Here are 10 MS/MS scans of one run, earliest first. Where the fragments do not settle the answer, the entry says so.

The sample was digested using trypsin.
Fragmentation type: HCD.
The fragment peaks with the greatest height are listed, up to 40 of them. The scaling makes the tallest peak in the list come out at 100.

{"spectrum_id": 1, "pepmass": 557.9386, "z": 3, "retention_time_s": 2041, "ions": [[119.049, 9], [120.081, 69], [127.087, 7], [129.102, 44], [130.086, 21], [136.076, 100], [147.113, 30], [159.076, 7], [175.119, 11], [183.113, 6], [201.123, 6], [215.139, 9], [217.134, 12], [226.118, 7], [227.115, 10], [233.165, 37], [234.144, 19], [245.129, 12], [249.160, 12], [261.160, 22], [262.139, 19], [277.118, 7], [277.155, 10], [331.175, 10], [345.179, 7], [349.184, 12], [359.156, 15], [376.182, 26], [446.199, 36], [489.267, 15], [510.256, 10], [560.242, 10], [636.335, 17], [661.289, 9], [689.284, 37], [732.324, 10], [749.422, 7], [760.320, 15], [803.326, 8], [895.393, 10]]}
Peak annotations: imm(Y) (136.08), imm(F) (120.08), y1-H2O+ (129.10), LF-CO internal (233.17), b6+ (689.28), b4+ (446.20), y1+ (147.11), y3+ (376.18), LF internal (261.16), y1-NH3+ (130.09), y2+ (262.14), y5+ (636.34), b7+ (760.32), y3-NH3+ (359.16), y4+ (489.27), YL-CO internal (249.16), YL internal (277.16), b5+ (560.24), b3+ (331.18), a7+ (732.32), a6+ (661.29), y6+ (749.42)
Peptide: SSRN(deam)NEAYLFINDK
Probability correct: 80%
Also possible: SSRNN(deam)EAYLFINDK (prob. 20%)

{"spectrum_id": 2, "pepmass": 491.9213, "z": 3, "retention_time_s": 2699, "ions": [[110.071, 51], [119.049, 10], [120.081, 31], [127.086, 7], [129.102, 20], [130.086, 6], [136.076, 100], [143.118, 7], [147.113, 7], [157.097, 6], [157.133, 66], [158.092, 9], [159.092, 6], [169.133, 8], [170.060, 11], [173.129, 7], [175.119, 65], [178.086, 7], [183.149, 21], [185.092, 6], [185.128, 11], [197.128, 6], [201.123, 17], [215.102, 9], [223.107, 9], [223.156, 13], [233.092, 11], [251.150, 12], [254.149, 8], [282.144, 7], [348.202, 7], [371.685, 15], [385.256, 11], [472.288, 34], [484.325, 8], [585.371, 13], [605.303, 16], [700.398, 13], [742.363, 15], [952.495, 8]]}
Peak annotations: imm(Y) (136.08), a2+ (157.13), y1+ (175.12), imm(H) (110.07), y4+ (605.30), y5++ (371.69), y5+ (742.36), IH-CO internal (223.16), IH internal (251.15), b2+ (185.13), y1-NH3+ (158.09), y7+ (952.50), PIH internal (348.20), imm(W) (159.09), SP internal (185.09), SP-CO internal (157.10)
Peptide: ALYSSPIHIW(ox)DR
Probability correct: 40%

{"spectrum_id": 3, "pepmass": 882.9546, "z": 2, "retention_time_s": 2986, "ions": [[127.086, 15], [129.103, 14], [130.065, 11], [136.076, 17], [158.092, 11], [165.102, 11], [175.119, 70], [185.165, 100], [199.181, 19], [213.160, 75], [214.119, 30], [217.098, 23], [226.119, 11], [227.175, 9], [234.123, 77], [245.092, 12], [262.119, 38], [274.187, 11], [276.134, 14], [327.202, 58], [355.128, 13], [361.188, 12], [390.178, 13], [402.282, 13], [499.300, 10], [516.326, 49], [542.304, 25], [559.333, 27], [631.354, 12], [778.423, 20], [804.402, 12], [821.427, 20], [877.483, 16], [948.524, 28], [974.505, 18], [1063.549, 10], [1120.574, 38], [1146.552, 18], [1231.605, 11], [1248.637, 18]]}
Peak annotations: nothing assigned
Peptide: not identified

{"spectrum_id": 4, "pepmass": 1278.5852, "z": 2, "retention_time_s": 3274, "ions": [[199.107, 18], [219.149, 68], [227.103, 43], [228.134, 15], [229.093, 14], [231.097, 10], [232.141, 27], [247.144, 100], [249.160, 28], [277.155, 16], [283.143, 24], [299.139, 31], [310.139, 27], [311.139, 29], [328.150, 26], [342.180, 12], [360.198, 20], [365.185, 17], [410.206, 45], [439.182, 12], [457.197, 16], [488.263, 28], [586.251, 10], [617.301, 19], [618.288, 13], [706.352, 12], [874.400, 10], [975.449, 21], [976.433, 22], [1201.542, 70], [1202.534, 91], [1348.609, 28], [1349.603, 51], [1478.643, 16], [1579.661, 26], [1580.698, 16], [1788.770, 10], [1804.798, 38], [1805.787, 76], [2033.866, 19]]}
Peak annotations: b2+ (247.14), y10+ (1202.53), y15+ (1805.79), a2+ (219.15), y11+ (1349.60), b3+ (410.21), PE internal (227.10), FY internal (311.14), y4+ (488.26), YL-CO internal (249.16), PET-H2O internal (310.14), y2+ (232.14), PET internal (328.15), FY-CO internal (283.14), y8+ (976.43), y3+ (360.20), y18+ (2033.87), y5+ (617.30), PE-CO internal (199.11), y12+ (1478.64), YL internal (277.16), LGG internal (228.13), GGN internal (229.09), LGGN internal (342.18), ET internal (231.10), y15-NH3+ (1788.77)
Peptide: VFYLGGNPETEFPETQ(deam)EEQQGR
Probability correct: 20%
Also possible: VFYLGGN(deam)PETEFPETQEEQQGR (prob. 5%)

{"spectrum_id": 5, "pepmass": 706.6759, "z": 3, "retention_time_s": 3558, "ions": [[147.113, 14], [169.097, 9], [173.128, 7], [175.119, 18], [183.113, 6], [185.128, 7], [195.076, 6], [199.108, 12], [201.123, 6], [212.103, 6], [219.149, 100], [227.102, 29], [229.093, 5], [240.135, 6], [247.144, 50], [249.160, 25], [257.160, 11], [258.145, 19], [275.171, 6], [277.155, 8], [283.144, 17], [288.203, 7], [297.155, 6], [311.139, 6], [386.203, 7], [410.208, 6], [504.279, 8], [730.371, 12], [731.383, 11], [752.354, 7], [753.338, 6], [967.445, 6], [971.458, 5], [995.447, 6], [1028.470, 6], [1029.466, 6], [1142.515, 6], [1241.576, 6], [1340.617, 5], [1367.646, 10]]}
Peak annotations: a2+ (219.15), b2+ (247.14), PE internal (227.10), YL-CO internal (249.16), y2-NH3+ (258.15), FY-CO internal (283.14), y1+ (147.11), PE-CO internal (199.11), y6+ (730.37), y2-H2O+ (257.16), y11+ (1367.65), YL internal (277.16), y4+ (504.28), y3-NH3+ (386.20), b11+ (1241.58), y2+ (275.17), y8+ isotope (1029.47), NP internal (212.10), FY internal (311.14), b3+ (410.21), y8+ (1028.47), GGN internal (229.09)
Peptide: VFYLGGNPEIEFPETQQK + a sodium ion in place of a proton (+21.982 Da) (site open)
Probability correct: 90%

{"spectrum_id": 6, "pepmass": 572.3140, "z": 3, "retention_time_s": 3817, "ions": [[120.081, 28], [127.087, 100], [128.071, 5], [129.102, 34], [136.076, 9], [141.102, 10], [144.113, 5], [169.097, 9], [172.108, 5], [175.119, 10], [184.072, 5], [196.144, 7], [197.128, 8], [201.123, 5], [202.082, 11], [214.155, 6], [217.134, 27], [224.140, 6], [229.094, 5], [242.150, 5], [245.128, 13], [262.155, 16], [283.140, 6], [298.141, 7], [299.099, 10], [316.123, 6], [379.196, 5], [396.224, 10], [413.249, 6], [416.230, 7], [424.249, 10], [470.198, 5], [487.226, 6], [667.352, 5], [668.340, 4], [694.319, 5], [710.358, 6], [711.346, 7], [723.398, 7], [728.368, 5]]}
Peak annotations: imm(F) (120.08), y7++ (424.25), y1+ (175.12), y13++ (723.40), a3+ (242.15)
Peptide: ATPAEVLAN(deam)AFGLRQR
Probability correct: 45%

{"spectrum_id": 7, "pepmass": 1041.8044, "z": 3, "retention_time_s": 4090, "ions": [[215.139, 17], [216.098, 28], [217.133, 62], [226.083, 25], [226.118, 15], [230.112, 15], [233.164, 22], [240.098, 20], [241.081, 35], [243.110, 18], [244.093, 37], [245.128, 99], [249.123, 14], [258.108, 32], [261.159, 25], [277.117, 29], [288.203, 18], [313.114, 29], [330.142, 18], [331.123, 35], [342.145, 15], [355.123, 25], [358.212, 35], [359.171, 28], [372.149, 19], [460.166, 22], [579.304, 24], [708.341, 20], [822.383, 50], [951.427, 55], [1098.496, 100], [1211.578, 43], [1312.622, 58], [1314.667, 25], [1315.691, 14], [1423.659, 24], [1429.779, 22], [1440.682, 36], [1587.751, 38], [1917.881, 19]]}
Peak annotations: y9+ (1098.50), PF internal (245.13), PF-CO internal (217.13), y11+ (1312.62), y8+ (951.43), y7+ (822.38), y10+ (1211.58), y13+ (1587.75), DQ internal (244.09), y12+ (1440.68), PFI internal (358.21), b3+ (331.12), QE internal (258.11), b3-H2O+ (313.11), FE internal (277.12), DQ-CO internal (216.10), NPF internal (359.17), FI internal (261.16), y12-NH3+ (1423.66), y5+ (579.30), FI-CO internal (233.16), b4+ (460.17), y6+ (708.34), QE-H2O internal (240.10), QEN internal (372.15), NQ internal (243.11), SNQ internal (330.14), y2+ (288.20), TL internal (215.14), QT internal (230.11), FE-CO internal (249.12)
Peptide: SDQENPFIFESNQFQTLFENEN(-nh3)GHIR
Probability correct: 35%

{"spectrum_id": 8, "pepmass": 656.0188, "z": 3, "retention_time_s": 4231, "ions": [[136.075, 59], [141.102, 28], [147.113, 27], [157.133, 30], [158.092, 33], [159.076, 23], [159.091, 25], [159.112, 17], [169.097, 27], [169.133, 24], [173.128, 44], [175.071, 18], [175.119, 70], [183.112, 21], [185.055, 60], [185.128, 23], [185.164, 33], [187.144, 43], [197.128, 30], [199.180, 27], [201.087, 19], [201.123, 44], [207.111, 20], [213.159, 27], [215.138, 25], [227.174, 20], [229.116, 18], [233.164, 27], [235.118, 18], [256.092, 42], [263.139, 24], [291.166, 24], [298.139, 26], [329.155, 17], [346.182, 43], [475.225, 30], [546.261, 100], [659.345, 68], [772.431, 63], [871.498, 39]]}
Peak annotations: y5+ (546.26), y1+ (175.12), y6+ (659.35), y7+ (772.43), y3+ (346.18), y8+ (871.50), y1-NH3+ (158.09), y4+ (475.23), a2+ (207.11), y3-NH3+ (329.16)
Peptide: FSDVTK(carb)NFLVLLAENGR
Probability correct: 30%
Also possible: (carb)-FSDVTKNFLVLLAENGR (prob. 10%)

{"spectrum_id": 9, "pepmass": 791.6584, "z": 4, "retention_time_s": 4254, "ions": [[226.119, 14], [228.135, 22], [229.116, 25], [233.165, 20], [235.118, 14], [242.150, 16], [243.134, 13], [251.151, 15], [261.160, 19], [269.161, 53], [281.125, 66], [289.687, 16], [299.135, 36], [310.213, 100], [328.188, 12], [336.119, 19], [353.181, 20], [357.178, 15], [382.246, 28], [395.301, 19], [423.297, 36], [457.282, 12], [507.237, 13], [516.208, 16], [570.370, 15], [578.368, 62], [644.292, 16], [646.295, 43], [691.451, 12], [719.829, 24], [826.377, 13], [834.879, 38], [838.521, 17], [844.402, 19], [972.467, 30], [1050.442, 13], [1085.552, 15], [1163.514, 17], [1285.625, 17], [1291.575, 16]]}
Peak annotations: LPV internal (310.21), PNS-H2O internal (281.13), y5+ (578.37), y2+ (269.16), b11++ (646.30), b14-H2O++ (834.88), PNS internal (299.14), LPVL internal (423.30), y3+ (382.25), b12++ (719.83), y7+ (838.52), b10+ (1163.51), b11+ (1291.58), y5++ (289.69), b5+ (516.21), y2-H2O+ (251.15), b9+ (1050.44), y6+ (691.45), VFLP internal (457.28)
Peptide: DGQNTPHYHLQFFTLEPNSVFLPVLLH
Probability correct: 90%
Molecular formula: C149H215N37O40; Intensity explained: 63%; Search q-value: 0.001; Order not fixed by the main ion series: D1-T5, P6-H9, F13-V20, P23-V24, L26-H27

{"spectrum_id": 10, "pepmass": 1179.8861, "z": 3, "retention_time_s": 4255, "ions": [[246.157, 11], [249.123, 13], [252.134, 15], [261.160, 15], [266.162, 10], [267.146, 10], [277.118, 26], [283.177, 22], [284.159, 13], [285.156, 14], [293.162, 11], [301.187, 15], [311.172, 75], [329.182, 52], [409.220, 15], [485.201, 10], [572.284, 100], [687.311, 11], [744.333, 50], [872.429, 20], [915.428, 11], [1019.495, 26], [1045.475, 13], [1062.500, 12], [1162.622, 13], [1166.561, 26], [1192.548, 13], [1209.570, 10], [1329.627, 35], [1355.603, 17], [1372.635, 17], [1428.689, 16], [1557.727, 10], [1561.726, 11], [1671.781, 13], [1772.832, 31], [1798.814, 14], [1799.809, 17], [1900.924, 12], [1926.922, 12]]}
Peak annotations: nothing assigned
Peptide: none found